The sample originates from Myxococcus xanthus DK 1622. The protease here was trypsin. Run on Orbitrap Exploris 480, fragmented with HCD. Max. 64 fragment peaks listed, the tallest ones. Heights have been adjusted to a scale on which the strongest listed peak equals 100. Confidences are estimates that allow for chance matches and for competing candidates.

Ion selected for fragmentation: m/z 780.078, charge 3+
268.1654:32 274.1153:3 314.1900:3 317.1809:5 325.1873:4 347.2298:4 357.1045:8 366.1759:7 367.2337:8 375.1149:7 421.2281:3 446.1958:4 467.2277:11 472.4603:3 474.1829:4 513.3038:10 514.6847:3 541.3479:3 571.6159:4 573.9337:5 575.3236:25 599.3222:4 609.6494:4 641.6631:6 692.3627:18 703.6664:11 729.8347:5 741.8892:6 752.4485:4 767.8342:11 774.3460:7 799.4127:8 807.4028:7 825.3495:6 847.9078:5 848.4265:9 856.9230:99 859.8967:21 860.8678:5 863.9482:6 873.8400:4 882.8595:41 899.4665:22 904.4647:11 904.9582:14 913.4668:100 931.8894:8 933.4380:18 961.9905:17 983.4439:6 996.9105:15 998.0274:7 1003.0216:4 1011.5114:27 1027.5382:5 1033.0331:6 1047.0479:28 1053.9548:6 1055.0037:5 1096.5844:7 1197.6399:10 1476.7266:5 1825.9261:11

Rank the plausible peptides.
VHETPLNHVGLWVDDLPVAVQ
How sure: confident

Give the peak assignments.
* 268.1654 = internal PVA
* 317.1809 = y3
* 325.1873 = internal PLN
* 366.1759 = b3
* 367.2337 = internal PVAV
* 467.2277 = b4
* 513.3038 = y5
* 599.3222 = b11++
* 692.3627 = b12++
* 741.8892 = b13++
* 799.4127 = b14++
* 847.9078 = b15-H2O++
* 856.9230 = b15++
* 904.4647 = b16-H2O++
* 904.9582 = b16-NH3++
* 913.4668 = b16++
* 961.9905 = b17++
* 1003.0216 = b18-NH3++
* 1027.5382 = b9
* 1047.0479 = b19++
* 1096.5844 = b20++
* 1197.6399 = b11
* 1825.9261 = b16